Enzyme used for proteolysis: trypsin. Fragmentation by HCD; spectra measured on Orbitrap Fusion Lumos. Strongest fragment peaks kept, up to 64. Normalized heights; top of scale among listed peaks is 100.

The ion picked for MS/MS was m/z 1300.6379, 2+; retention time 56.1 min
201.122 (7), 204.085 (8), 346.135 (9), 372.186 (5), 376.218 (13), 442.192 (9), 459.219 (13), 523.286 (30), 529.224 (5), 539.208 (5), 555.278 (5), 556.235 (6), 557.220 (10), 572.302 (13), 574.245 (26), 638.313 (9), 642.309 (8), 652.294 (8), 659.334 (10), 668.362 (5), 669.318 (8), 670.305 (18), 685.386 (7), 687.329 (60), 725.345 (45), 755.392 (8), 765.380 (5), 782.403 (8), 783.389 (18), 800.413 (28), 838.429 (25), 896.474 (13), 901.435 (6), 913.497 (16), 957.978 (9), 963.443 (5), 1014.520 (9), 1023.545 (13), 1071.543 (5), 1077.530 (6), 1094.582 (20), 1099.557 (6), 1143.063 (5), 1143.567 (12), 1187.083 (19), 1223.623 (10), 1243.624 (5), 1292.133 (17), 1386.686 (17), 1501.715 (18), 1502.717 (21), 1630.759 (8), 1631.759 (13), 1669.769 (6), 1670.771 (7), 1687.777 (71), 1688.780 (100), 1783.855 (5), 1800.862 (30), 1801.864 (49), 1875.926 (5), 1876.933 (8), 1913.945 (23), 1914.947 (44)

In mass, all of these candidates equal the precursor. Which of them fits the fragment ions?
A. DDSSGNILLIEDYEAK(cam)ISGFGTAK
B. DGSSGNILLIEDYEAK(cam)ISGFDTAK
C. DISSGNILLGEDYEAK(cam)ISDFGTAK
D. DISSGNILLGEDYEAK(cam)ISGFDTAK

Best fit: C

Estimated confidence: 0.90
Fragment annotation: [(201.122, "a2"), (346.135, "int(SSGN)"), (372.186, "int(SGNI)"), (376.218, "y4"), (442.192, "b5-H2O"), (523.286, "y5"), (556.235, "b6-H2O"), (557.220, "b6-NH3"), (574.245, "b6"), (638.313, "y6"), (659.334, "a7"), (669.318, "b7-H2O"), (670.305, "b7-NH3"), (687.329, "b7"), (725.345, "y7"), (782.403, "b8-H2O"), (783.389, "b8-NH3"), (800.413, "b8"), (838.429, "y8"), (896.474, "b9-NH3"), (913.497, "b9"), (1023.545, "y9"), (1094.582, "y10"), (1099.557, "b11"), (1143.063, "y21^2+"), (1143.567, "y21^2+ iso1"), (1223.623, "y11"), (1292.133, "precursor-NH3^2+"), (1386.686, "y12"), (1501.715, "y13"), (1502.717, "y13 iso1"), (1630.759, "y14"), (1631.759, "y14 iso1"), (1669.769, "y15-H2O"), (1670.771, "y15-H2O iso1"), (1687.777, "y15"), (1688.780, "y15 iso1"), (1800.862, "y16"), (1801.864, "y16 iso1"), (1875.926, "b17"), (1876.933, "b17 iso1"), (1913.945, "y17"), (1914.947, "y17 iso1")]